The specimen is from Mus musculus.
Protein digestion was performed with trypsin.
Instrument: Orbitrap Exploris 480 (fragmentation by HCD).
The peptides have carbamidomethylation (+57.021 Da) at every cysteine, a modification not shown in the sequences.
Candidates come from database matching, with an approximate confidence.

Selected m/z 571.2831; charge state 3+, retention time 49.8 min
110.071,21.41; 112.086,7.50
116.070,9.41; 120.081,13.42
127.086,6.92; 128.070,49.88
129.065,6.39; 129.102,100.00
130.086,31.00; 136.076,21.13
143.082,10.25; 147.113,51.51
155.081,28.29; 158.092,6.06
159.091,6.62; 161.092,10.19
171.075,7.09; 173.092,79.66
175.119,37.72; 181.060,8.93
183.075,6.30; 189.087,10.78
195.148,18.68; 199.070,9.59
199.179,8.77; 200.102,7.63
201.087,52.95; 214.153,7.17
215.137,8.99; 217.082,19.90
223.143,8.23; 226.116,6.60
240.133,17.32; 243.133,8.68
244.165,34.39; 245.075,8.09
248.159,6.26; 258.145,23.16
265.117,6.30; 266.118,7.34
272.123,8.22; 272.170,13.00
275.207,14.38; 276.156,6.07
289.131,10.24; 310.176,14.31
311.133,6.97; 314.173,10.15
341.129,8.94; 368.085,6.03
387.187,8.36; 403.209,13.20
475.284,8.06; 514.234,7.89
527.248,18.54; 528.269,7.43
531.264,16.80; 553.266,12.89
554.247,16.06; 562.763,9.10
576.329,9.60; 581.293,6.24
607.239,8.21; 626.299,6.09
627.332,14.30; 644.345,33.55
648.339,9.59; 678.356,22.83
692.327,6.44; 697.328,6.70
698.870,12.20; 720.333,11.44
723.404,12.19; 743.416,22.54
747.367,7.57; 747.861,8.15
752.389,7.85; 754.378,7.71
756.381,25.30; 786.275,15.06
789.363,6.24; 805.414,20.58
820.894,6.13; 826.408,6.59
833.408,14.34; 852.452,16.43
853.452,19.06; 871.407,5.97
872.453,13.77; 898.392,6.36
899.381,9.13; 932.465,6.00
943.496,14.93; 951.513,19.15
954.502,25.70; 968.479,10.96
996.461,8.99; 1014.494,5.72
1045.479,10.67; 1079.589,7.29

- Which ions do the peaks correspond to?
  y1 +K (147.11), y2 +K (275.21), y4 +AE (475.28), y5 +T (576.33), y6 +F (723.40), y7 +E (852.45), y8 +V (951.51), y9 +K (1079.59), y11++ +SE (648.34), y12++ +T (698.87), y13++ +D (756.38), y14++ +E (820.89), b2 +AE (201.09), y1-H2O (129.10), y1-NH3 (130.09), y13-H2O++ (747.37), y13-NH3++ (747.86), b2-H2O (183.08), a2 (173.09), Imm-F (120.08)

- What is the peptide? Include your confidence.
  AEDTSEKVEFTAEKK (prob. 0.99)

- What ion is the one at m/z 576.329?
  Peak at m/z 576.329, assigned y5: the last 5 residues (TAEKK), charge 1+.

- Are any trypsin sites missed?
  No cut occurred after K7 and K14, so the count is 2.

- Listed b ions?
  b2.